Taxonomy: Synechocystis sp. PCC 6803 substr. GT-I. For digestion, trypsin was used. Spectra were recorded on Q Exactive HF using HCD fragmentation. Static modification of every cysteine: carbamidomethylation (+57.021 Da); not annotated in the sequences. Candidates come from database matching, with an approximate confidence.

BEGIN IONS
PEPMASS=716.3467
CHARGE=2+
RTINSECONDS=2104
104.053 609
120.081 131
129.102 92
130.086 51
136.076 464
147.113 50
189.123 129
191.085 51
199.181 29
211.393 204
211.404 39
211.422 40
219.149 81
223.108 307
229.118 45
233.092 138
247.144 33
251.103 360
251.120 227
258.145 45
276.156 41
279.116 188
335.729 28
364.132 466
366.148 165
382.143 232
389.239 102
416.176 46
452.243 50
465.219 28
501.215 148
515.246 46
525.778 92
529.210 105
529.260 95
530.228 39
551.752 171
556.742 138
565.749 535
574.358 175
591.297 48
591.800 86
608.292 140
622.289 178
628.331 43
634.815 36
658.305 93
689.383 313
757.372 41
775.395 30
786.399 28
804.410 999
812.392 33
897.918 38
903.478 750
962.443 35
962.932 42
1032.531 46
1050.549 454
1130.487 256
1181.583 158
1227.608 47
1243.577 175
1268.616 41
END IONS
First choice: YSMFVN[Deamidated]DGKIEK (secure, 99%)
PTMs: deamidation on N6; Calculated mass: 1430.6752 Da; Explained intensity: 72%; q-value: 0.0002; Protein's organism: Synechocystis sp.
Assignments: Imm-M (104.053) | Imm-F (120.081) | y(1)-H2O (129.102) | y(1)-NH3 (130.086) | Imm-Y (136.076) | y(1) (147.113) | internal FV-CO (219.149) | a(2) (223.108) | b(2)-H2O (233.092) | internal FV (247.144) | b(2) (251.103) | internal MF-CO (251.120) | y(2)-H2O (258.145) | y(2) (276.156) | internal MF (279.116) | b(3)-H2O (364.132) | internal SMF (366.148) | b(3) (382.143) | y(3) (389.239) | internal N[Deamidated]DGK (416.176) | y(8)^2 (452.243) | internal SMFV (465.219) | a(4) (501.215) | y(9)^2 (525.778) | b(4) (529.210) | y(5) (574.358) | y(10)^2 (591.297) | y(11)^2 (634.815) | y(6) (689.383) | y(7)-H2O (786.399) | y(7) (804.410) | y(8) (903.478) | y(9)-H2O (1032.531) | y(9) (1050.549) | y(10) (1181.583) | y(11) (1268.616)